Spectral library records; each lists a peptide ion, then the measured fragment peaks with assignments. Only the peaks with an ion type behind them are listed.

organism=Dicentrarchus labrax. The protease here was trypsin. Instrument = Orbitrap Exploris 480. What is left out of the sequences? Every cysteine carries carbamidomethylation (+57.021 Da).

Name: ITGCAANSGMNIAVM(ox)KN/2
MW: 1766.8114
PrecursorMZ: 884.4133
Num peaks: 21
133.043 630 C(cam) immonium
133.061 870 y1
187.144 400 a2
197.128 216 b2-H2O
215.139 435 b2
254.151 328 b3-H2O
261.155 691 y2
289.097 298 int GCA
319.106 296 int TGC
390.142 420 int TGCA
408.191 999 y3
507.259 412 y4
578.299 741 y5
671.288 225 b7-NH3
805.418 232 y7
993.485 350 y9
1077.444 235 b11
1080.514 374 y10
1194.562 543 y11
1201.594 244 y12-CH4SO
1265.596 505 y12
Certainty: confident, 99%

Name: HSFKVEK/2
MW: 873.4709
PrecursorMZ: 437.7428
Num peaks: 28
120.081 170 F immonium
129.102 999 y1-H2O
130.086 384 y1-NH3
147.113 532 y1
197.103 87 a2
225.098 462 b2
258.145 291 y2-H2O
276.155 180 y2
291.163 90 b5-H2O++
300.169 50 b5++
354.157 47 b3-H2O
363.201 81 int SFK
364.689 114 b6++
372.166 100 b3
375.225 189 y3
428.737 681 parent-H2O++
462.271 200 int SFKV
482.248 60 b4-H2O
500.260 131 b4
503.316 71 y4
571.333 44 a5
581.319 250 b5-H2O
599.330 92 b5
650.386 192 y5
710.363 91 b6-H2O
719.411 57 y6-H2O
728.372 253 b6
737.419 572 y6
Certainty: confident, 99%

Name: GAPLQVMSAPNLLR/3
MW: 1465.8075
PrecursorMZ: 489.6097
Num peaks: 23
141.102 251 int AP-CO
169.097 146 int AP
175.119 198 y1
183.149 120 int PL-CO
211.144 70 int PL
212.103 95 int PN
226.119 60 b3
242.150 186 int LQ
288.203 84 y2
298.181 105 y5-NH3++
306.695 760 y5++
325.189 41 int PNL
339.202 196 b4
376.724 74 y7-H2O++
401.286 125 y3
438.273 66 int PLQV
498.304 52 y4-NH3
515.330 375 y4
595.359 95 y5-NH3
612.382 999 y5
661.371 42 y12-NH3++
683.417 45 y6
752.439 101 y7-H2O
Certainty: confident, 99%